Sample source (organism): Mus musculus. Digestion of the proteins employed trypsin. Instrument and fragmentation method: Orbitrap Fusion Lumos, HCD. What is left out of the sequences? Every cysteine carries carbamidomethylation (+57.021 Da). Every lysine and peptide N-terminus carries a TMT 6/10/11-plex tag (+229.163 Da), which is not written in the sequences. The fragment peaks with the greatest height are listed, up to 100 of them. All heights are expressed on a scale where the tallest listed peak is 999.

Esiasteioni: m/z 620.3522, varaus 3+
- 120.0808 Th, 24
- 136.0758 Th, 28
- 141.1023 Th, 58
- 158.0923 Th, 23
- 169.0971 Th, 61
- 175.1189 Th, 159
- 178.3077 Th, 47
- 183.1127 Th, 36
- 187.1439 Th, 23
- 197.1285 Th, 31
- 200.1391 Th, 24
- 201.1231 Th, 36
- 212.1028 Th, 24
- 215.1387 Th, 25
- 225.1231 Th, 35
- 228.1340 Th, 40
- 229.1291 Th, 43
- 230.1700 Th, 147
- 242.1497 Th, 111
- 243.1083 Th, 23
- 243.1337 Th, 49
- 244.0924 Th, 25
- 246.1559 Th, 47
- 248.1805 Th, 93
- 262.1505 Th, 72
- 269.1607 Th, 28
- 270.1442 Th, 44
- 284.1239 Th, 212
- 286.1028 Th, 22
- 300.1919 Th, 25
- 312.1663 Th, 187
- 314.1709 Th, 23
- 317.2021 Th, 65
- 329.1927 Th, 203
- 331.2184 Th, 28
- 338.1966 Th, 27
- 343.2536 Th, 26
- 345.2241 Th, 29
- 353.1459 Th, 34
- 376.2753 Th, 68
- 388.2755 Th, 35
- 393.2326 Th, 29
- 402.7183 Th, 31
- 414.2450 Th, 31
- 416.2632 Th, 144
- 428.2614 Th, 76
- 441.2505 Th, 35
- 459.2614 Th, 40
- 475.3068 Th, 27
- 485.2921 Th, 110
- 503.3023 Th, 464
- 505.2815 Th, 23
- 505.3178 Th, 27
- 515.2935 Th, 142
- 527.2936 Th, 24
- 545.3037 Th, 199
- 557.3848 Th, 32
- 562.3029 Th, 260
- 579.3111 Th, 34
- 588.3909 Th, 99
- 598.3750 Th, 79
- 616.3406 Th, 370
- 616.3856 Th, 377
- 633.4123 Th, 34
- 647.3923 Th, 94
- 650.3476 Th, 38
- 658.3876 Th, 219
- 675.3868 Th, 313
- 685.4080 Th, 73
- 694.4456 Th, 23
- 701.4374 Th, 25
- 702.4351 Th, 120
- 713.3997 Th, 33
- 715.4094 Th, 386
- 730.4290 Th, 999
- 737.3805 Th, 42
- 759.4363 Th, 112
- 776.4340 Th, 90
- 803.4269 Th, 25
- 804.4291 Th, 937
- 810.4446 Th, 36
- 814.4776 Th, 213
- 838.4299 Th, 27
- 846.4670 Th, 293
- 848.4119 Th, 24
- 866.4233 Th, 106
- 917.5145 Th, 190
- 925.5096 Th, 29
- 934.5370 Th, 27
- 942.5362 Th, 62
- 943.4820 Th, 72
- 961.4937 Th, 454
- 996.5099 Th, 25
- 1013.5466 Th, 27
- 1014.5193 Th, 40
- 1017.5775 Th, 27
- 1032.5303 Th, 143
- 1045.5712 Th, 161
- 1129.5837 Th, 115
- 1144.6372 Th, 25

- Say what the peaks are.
  b(6) at 804.4291 | y(7) at 715.4094 | y(6) at 616.3406 | b(5) at 675.3868 | b(4) at 562.3029 | y(8) at 814.4776 | y(3) at 329.1927 | b(7) at 917.5145 | y(3)-NH3 at 312.1663 | b(8) at 1045.5712 | y(1) at 175.1189 | cleaved tag at 230.1700 | y(5) at 515.2935 | a(5) at 647.3923 | a(6) at 776.4340 | y(4) at 428.2614 | y(9) at 942.5362 | y(9)-NH3 at 925.5096 | b(1) at 331.2184 | a(8) at 1017.5775 | b(9) at 1144.6372 | internal VVT at 300.1919 | b(3) at 505.2815 | y(1)-NH3 at 158.0923

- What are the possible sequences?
  TSSGLELQVVTSVPGR
Certainty: near certain, 99%
Could also be: n/a

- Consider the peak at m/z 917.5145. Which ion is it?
  m/z 917.5145 is identified as b(7), representing the first 7 residues (TSSGLEL), charge 1+.

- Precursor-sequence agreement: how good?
  -0.8 ppm, based on a calculated m/z of 620.3527.

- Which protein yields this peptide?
  Glutathione reductase, mitochondrial (Gsr, P47791), residues 279 to 294.